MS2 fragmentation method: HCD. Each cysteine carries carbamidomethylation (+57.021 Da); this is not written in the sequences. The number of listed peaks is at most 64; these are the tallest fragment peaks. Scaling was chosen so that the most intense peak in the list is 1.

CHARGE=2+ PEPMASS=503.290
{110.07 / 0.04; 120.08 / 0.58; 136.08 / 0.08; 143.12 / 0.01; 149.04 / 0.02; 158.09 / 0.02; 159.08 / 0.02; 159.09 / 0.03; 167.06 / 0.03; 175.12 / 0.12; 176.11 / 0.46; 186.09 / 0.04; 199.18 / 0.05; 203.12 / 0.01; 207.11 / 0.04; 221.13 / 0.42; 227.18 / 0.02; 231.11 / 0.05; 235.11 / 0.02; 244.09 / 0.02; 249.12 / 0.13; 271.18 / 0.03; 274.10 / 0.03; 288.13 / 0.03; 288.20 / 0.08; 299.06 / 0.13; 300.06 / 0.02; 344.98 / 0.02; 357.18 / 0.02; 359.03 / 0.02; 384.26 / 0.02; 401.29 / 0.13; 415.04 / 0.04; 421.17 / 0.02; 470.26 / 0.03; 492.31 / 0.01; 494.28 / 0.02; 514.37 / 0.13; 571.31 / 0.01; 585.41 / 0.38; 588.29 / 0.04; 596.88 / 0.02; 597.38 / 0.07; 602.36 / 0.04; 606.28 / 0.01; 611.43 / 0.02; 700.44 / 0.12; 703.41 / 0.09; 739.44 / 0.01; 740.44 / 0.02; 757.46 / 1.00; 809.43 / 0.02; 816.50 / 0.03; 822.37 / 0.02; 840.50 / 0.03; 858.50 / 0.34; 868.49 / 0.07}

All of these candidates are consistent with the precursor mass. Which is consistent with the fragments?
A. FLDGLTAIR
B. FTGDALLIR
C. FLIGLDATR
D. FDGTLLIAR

Answer: B

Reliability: 99%
Fragment assignments: y7 at 757.46; imm(F) at 120.08; a2 at 221.13; y5 at 585.41; y8 at 858.50; b2 at 249.12; y3 at 401.29; y4 at 514.37; y1 at 175.12; y6 at 700.44; y2 at 288.20; internal LL-CO at 199.18; b2-H2O at 231.11; internal TGD at 274.10; y8-H2O at 840.50; y2-NH3 at 271.18; b3-H2O at 288.13; y3-NH3 at 384.26; y7-NH3 at 740.44; internal TG at 159.08; internal GDAL at 357.18; y1-NH3 at 158.09; internal LL at 227.18; precursor-H2O++ at 494.28; internal GDA at 244.09; b4 at 421.17; y7-H2O at 739.44